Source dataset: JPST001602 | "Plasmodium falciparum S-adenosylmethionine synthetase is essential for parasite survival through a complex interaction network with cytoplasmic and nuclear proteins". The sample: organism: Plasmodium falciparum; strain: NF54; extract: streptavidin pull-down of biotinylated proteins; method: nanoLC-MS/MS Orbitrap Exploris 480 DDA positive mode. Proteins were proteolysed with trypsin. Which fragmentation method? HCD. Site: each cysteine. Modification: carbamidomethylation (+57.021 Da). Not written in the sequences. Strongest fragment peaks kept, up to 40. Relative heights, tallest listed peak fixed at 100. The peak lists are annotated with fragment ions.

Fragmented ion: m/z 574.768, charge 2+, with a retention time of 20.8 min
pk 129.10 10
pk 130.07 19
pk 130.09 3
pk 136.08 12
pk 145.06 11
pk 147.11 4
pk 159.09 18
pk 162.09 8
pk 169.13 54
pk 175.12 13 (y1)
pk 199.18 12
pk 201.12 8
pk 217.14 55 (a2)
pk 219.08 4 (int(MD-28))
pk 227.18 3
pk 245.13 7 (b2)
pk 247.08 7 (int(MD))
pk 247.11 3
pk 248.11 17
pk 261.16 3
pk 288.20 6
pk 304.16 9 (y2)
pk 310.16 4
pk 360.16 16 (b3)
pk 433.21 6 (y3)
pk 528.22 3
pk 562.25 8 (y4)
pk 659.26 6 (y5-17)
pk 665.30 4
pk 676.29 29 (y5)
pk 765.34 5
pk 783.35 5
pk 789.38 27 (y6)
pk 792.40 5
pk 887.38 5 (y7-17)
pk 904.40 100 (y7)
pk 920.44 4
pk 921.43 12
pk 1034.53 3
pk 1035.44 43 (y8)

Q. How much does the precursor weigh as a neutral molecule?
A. Multiplying (m/z − 1.00728) by 2 gives a neutral mass of 1147.521 Da.

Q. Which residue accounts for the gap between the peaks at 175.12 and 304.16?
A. Peak-to-peak difference 129.04; matches glutamate (E), residue mass 129.04.

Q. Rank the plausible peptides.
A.
1. IMDINEEER (high, 99%)

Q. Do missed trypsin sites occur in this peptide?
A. Count: 0.

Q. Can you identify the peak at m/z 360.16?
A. The peak at m/z 360.16 comes from b3, that is, the first 3 residues (IMD), charge 1+.

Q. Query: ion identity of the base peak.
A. m/z 904.40 is labelled y7, which refers to the last 7 residues (DINEEER), charge 1+.